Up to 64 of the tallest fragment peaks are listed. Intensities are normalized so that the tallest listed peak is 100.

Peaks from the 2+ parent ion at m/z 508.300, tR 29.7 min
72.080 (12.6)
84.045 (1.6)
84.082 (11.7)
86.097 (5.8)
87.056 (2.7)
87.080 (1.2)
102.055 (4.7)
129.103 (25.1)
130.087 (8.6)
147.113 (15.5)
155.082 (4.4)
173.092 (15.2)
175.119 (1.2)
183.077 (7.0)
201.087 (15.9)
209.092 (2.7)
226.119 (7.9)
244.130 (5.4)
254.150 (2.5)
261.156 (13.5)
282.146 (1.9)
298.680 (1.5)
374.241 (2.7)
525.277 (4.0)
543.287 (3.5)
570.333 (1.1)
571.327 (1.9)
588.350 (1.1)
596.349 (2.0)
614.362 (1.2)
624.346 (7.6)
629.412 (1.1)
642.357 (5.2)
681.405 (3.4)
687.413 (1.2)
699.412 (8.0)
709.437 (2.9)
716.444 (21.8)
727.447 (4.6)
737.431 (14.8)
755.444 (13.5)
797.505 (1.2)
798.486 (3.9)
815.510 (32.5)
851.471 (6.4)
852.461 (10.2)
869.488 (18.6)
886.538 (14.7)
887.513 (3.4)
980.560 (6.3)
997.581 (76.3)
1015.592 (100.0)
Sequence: EAVSRVLNK
Chance of being right: 99%
Modifications: none | Molecular formula: C43H78N14O14 | Calculated monoisotopic mass: 1014.5822 Da | Intensity explained: 75% | Cleavages seen: 7 of 8 | From protein: Copper transport protein ATOX1 (ATOX1, O00244) | Location: 17-25 | Protein's organism: Homo sapiens
Ion assignments: 147.113 y1 +K, 261.156 y2 +N, 374.241 y3 +L, 629.412 y5 +RV, 716.444 y6 +S, 815.510 y7 +V, 201.087 b2 +EA, 543.287 b5 +VSR, 642.357 b6 +V, 755.444 b7 +L, 869.488 b8 +N, 129.103 y1-H2O, 130.087 y1-NH3, 244.130 y2-NH3, 699.412 y6-NH3, 797.505 y7-H2O, 798.486 y7-NH3, 183.077 b2-H2O, 282.146 b3-H2O, 525.277 b5-H2O, 624.346 b6-H2O, 737.431 b7-H2O, 851.471 b8-H2O, 852.461 b8-NH3, 102.055 a1, 173.092 a2, 614.362 a6, 727.447 a7, 1015.592 p, 72.080 immonium V, 84.045 immonium E-H2O, 84.082 immonium K-NH3, 86.097 immonium L/I, 87.056 immonium N

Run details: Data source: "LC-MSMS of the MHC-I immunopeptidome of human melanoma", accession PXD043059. The sample was taken from Homo sapiens. Experimental condition: extract: MHC class I immunoprecipitated peptides. Measurement was carried out with no protease digestion. Measurements were performed with orbitrap as the instrument.